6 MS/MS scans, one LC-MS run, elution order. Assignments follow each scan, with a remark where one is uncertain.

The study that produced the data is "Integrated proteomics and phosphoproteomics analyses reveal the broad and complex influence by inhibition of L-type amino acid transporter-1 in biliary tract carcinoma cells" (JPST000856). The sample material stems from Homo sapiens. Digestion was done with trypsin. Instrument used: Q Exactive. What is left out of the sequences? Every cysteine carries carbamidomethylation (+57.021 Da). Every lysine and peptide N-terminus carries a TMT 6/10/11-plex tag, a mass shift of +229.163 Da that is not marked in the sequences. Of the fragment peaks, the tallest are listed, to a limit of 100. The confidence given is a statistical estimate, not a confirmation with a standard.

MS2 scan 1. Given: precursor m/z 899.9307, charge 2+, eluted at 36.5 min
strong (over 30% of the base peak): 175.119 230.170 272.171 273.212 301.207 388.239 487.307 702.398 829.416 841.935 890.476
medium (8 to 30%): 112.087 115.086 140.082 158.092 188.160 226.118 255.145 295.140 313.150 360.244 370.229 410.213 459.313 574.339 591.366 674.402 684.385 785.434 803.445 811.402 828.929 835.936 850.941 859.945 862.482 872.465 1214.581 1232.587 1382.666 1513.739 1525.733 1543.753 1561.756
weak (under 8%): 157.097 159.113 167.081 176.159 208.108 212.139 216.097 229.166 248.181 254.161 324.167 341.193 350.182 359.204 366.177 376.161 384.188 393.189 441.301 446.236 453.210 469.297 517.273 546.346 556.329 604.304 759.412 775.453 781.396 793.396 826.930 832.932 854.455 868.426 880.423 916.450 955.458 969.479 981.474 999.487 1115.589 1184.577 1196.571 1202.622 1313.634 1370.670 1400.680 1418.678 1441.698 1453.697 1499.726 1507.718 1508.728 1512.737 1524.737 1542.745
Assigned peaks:
m/z 175.119: y1 +R
m/z 272.171: y2 +P
m/z 359.204: y3 +S
m/z 446.236: y4 +S
m/z 517.273: y5 +A
m/z 604.304: y6 +S
m/z 829.416: y8 +PQ
m/z 301.207: b1 +A
m/z 388.239: b2 +S
m/z 487.307: b3 +V
m/z 574.339: b4 +S
m/z 702.398: b5 +Q
m/z 803.445: b6 +T
m/z 158.092: y1-NH3
m/z 254.161: y2-H2O
m/z 255.145: y2-NH3
m/z 341.193: y3-H2O
m/z 811.402: y8-H2O
m/z 999.487: y10-H3PO4
m/z 1214.581: y12-H3PO4
m/z 1313.634: y13-H3PO4
m/z 1400.680: y14-H3PO4
m/z 370.229: b2-H2O
m/z 469.297: b3-H2O
m/z 556.329: b4-H2O
m/z 684.385: b5-H2O
m/z 785.434: b6-H2O
m/z 872.465: b7-H3PO4
m/z 273.212: a1
m/z 360.244: a2
m/z 459.313: a3
m/z 546.346: a4
m/z 674.402: a5
m/z 775.453: a6
m/z 850.941: p-H3PO4^2+
m/z 216.097: internal-SQ
m/z 226.118: internal-PQ
m/z 295.140: internal-PQS-H2O
m/z 313.150: internal-PQS
m/z 384.188: internal-PQSA
m/z 112.087: immonium R-NH3
m/z 230.170: cleaved tag
Candidate sequences: {"ASVSQTS[Phospho]PQSASSPR": "75%", "ASVSQTSPQS[Phospho]ASSPR": "20%"}
These differ only in where the modification sits.
Source protein: RB1-inducible coiled-coil protein 1 (RB1CC1, Q8TDY2)

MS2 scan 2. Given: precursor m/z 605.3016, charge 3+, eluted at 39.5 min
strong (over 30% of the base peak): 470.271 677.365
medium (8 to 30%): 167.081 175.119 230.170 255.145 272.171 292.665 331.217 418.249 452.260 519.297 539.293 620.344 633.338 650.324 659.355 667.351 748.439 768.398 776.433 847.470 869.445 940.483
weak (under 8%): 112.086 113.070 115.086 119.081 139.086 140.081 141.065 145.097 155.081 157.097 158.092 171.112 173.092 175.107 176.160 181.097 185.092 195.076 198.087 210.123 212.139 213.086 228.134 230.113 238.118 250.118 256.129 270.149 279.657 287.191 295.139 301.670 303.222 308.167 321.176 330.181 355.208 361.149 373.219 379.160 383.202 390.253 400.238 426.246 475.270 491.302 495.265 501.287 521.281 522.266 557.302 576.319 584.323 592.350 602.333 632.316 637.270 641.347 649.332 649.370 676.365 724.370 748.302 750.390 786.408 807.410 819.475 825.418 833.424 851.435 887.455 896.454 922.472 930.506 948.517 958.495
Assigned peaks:
m/z 175.119: y1 +R
m/z 272.171: y2 +P
m/z 373.219: y3 +T
m/z 470.271: y4 +P
m/z 637.270: y5 +S[Phospho]
m/z 331.217: b1 +T
m/z 418.249: b2 +S
m/z 519.297: b3 +T
m/z 620.344: b4 +T
m/z 677.365: b5 +G
m/z 776.433: b6 +V
m/z 847.470: b7 +A
m/z 948.517: b8 +T
m/z 158.092: y1-NH3
m/z 255.145: y2-NH3
m/z 355.208: y3-H2O
m/z 452.260: y4-H2O
m/z 539.293: y5-H3PO4
m/z 270.149: y5-H3PO4^2+
m/z 667.351: y6-H3PO4
m/z 748.302: y6-NH3
m/z 768.398: y7-H3PO4
m/z 869.445: y8-H3PO4
m/z 940.483: y9-H3PO4
m/z 400.238: b2-H2O
m/z 501.287: b3-H2O
m/z 602.333: b4-H2O
m/z 659.355: b5-H2O
m/z 930.506: b8-H2O
m/z 303.222: a1
m/z 390.253: a2
m/z 491.302: a3
m/z 592.350: a4
m/z 649.370: a5
m/z 748.439: a6
m/z 819.475: a7
m/z 145.097: internal-AT-CO
m/z 155.081: internal-AT-H2O
m/z 157.097: internal-GV
m/z 171.112: internal-VA
m/z 173.092: internal-AT
m/z 228.134: internal-GVA
m/z 230.113: internal-TQ
m/z 112.086: immonium R-NH3
m/z 230.170: cleaved tag
Candidate sequences: {"TSTTGVATTQS[Phospho]PTPR": "95%"}
Monoisotopic mass: 1812.8822 Da
Source protein: LIM domain only protein 7 (LMO7, Q8WWI1)

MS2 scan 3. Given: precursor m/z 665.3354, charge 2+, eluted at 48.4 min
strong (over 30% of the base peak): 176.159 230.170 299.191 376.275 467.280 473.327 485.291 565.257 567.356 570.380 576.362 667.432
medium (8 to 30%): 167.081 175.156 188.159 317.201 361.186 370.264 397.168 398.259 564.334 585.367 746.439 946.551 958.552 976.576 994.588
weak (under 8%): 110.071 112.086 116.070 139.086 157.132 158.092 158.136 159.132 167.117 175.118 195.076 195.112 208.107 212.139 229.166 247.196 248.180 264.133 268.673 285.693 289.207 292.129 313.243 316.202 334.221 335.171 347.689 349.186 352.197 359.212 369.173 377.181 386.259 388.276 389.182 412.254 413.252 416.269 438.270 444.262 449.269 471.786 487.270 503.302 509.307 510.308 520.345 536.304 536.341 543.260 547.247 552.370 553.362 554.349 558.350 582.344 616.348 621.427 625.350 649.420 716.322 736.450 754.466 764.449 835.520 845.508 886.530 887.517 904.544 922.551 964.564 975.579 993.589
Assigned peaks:
m/z 376.275: y1 +K
m/z 473.327: y2 +P
m/z 570.380: y3 +P
m/z 667.432: y4 +P
m/z 334.221: y4^2+
m/z 397.168: b1 +S[Phospho]
m/z 552.370: y3-H2O
m/z 649.420: y4-H2O
m/z 736.450: y5-H3PO4
m/z 835.520: y6-H3PO4
m/z 398.259: b2-H3PO4
m/z 565.257: b3-H3PO4
m/z 369.173: a1
m/z 616.348: p-H3PO4^2+
m/z 230.170: cleaved tag
Candidate sequences: {"S[Phospho]VS[Phospho]PPPK": "99%"}
Monoisotopic mass: 1328.6548 Da
Source protein: Serine/arginine-rich splicing factor 6 (SRSF6, Q13247)

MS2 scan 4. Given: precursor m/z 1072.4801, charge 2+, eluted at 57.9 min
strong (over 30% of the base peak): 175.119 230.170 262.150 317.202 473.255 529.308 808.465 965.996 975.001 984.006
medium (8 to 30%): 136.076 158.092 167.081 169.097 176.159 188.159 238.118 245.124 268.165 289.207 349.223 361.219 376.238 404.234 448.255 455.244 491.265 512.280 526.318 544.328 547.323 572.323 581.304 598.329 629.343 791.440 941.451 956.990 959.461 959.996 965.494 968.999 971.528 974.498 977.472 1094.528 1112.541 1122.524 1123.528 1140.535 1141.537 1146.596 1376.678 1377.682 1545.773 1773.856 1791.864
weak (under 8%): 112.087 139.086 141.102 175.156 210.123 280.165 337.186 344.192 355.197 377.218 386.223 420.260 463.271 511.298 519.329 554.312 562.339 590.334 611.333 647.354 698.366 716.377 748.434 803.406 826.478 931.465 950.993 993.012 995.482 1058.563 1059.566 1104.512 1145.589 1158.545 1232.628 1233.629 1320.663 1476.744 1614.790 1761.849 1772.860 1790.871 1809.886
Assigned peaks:
m/z 175.119: y1 +R
m/z 262.150: y2 +S
m/z 361.219: y3 +V
m/z 529.308: y5 +PA
m/z 317.202: b1 +S
m/z 404.234: b2 +S
m/z 491.265: b3 +S
m/z 590.334: b4 +V
m/z 647.354: b5 +G
m/z 158.092: y1-NH3
m/z 245.124: y2-NH3
m/z 344.192: y3-NH3
m/z 511.298: y5-H2O
m/z 512.280: y5-NH3
m/z 598.329: y6-H3PO4
m/z 808.465: y8-H3PO4
m/z 971.528: y9-H3PO4
m/z 1058.563: y10-H3PO4
m/z 1145.589: y11-H3PO4
m/z 1232.628: y12-H3PO4
m/z 386.223: b2-H2O
m/z 473.255: b3-H2O
m/z 572.323: b4-H2O
m/z 629.343: b5-H2O
m/z 716.377: b6-H3PO4
m/z 803.406: b7-H3PO4
m/z 977.472: b9-H3PO4
m/z 1140.535: b10-H3PO4
m/z 289.207: a1
m/z 376.238: a2
m/z 463.271: a3
m/z 562.339: a4
m/z 141.102: internal-PA-CO
m/z 169.097: internal-PA
m/z 268.165: internal-PAV
m/z 355.197: internal-PAVS
m/z 112.087: immonium R-NH3
m/z 136.076: immonium Y
m/z 230.170: cleaved tag
m/z 1059.566: y10-H3PO4 isotope
m/z 1141.537: b10-H3PO4 isotope
m/z 1146.596: y11-H3PO4 isotope
m/z 1233.629: y12-H3PO4 isotope
Candidate sequences: {"SSSVGS[Phospho]SSSYPIS[Phospho]PAVSR": "95%"}
Monoisotopic mass: 2142.9439 Da
Source protein: Plectin (PLEC, Q15149)

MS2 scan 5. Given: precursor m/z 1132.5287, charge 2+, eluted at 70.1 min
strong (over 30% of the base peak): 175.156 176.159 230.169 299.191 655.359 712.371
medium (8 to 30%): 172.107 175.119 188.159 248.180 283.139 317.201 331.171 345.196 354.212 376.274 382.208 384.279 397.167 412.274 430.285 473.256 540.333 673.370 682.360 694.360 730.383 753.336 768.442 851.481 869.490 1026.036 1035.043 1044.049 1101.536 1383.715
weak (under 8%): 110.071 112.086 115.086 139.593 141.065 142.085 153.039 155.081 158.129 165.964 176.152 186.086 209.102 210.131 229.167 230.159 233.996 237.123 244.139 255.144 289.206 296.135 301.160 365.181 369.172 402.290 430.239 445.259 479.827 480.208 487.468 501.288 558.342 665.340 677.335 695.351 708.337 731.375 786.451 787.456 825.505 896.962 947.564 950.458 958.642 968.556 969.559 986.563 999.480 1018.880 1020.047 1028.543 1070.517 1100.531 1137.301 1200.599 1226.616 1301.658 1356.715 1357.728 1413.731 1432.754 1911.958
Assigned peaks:
m/z 175.119: y1 +R
m/z 397.167: b1 +S[Phospho]
m/z 753.336: b4 +IQD
m/z 244.139: y2-H3PO4
m/z 331.171: y3-H3PO4
m/z 430.239: y4-H3PO4
m/z 712.371: y7-H3PO4
m/z 999.480: y10-H3PO4
m/z 1100.531: y11-H3PO4
m/z 1413.731: y14-H3PO4
m/z 412.274: b2-H3PO4
m/z 540.333: b3-H3PO4
m/z 655.359: b4-H3PO4
m/z 768.442: b5-H3PO4
m/z 869.490: b6-H3PO4
m/z 950.458: b6-NH3
m/z 968.556: b7-H3PO4
m/z 1356.715: b11-H3PO4
m/z 369.172: a1
m/z 283.139: internal-PGQ
m/z 382.208: internal-PGQV
m/z 112.086: immonium R-NH3
m/z 230.169: cleaved tag
m/z 969.559: b7-H3PO4 isotope
m/z 1101.536: y11-H3PO4 isotope
m/z 1357.728: b11-H3PO4 isotope
Candidate sequences: {"S[Phospho]IQDLTVTGTEPGQVSS[Phospho]R": "55%", "SIQDLT[Phospho]VTGTEPGQVSS[Phospho]R": "30%"}
These differ only in where the modification sits.
Source protein: Mitogen-activated protein kinase kinase kinase 7 (MAP3K7, O43318)

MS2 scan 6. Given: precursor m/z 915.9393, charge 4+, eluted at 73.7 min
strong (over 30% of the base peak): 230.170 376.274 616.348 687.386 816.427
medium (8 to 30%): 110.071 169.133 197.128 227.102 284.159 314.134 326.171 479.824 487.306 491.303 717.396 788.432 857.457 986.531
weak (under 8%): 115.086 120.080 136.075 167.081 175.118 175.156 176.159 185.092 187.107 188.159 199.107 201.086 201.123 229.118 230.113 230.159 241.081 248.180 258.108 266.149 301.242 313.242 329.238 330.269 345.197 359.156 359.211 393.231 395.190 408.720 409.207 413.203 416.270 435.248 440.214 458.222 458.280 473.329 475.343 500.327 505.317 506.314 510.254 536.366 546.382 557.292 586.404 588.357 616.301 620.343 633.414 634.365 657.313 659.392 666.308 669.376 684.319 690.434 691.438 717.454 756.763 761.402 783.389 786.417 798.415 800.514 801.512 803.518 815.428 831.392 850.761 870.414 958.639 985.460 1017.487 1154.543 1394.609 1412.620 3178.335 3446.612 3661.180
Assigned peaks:
m/z 376.274: y1 +K
m/z 491.303: y2 +D
m/z 620.343: y3 +E
m/z 717.396: y4 +P
m/z 329.238: b1 +V
m/z 416.270: b2 +S
m/z 487.306: b3 +A
m/z 616.348: b4 +E
m/z 687.386: b5 +A
m/z 816.427: b6 +E
m/z 986.531: b8 +VA
m/z 786.417: y5-H3PO4
m/z 857.457: y6-H3PO4
m/z 1017.487: y7-H3PO4
m/z 1154.543: y8-H3PO4
m/z 1412.620: y10-H3PO4
m/z 870.414: y13-H3PO4^2+
m/z 669.376: b5-H2O
m/z 798.415: b6-H2O
m/z 301.242: a1
m/z 588.357: a4
m/z 659.392: a5
m/z 788.432: a6
m/z 167.081: internal-SP-H2O
m/z 169.133: internal-PV-CO
m/z 185.092: internal-SP
m/z 187.107: internal-VS
m/z 197.128: internal-PV
m/z 199.107: internal-PE-CO
m/z 201.086: internal-AE
m/z 201.123: internal-VT
m/z 227.102: internal-PE
m/z 229.118: internal-EV
m/z 230.113: internal-TQ
m/z 258.108: internal-QE
m/z 266.149: internal-PVS-H2O
m/z 284.159: internal-PVS
m/z 314.134: internal-SPE
m/z 326.171: internal-PEV
m/z 359.156: internal-TQE
m/z 413.203: internal-VSPE
m/z 458.222: internal-EVTQ
m/z 510.254: internal-PVSPE
m/z 684.319: internal-PEVTQE
m/z 110.071: immonium H
m/z 230.170: cleaved tag
Candidate sequences: {"VSAEAEVAPVSPEVTQEVVEEHCAS[Phospho]PEDK": "99%"}
Monoisotopic mass: 3659.7319 Da
Source protein: Microtubule-associated protein 1B (MAP1B, P46821)